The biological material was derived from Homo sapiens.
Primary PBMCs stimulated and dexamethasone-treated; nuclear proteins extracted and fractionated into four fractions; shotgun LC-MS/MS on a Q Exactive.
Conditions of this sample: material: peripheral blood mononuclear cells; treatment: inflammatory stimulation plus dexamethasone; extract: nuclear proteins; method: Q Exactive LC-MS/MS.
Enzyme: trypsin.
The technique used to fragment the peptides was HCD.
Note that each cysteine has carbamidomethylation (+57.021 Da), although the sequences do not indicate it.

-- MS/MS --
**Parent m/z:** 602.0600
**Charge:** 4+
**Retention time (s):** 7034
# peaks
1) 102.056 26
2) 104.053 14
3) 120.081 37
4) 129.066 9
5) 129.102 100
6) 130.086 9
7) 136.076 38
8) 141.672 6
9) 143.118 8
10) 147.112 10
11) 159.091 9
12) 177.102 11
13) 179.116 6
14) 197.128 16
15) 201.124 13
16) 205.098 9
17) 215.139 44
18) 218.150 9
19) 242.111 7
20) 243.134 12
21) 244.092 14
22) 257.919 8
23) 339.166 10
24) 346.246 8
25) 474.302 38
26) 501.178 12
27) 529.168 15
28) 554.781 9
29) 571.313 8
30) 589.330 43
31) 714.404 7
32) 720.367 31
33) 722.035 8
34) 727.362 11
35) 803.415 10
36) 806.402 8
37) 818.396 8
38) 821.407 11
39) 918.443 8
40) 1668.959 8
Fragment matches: y1 (147.112), y2 (218.150), y3 (346.246), y5 (474.302), y6 (589.330), y7 (720.367), y8 (821.407), b2 (243.134), y1-H2O (129.102), y1-NH3 (130.086), y2-NH3 (201.124), y6-H2O (571.313), y8-H2O (803.415), b3-H2O (339.166), b12-NH3 2+ (727.362), a1 (102.056), a2 (215.139), internal GA (129.066), internal NE (244.092), imm M (104.053)
Ranking:
* ELNEDKLEKLEELTMDGAKAK selected as M+1 (0.60)
* ELN(+0.98)EDKLEKLEELTMDGAKAK (0.30)
Either deamidation, or the instrument picked a heavier isotope.
Source protein: Nucleolar protein 56 (NOP56, O00567)
Position in protein: 222-242
Organism: Homo sapiens
Precursor neutral mass: 2404.211 Da (M+1 peak)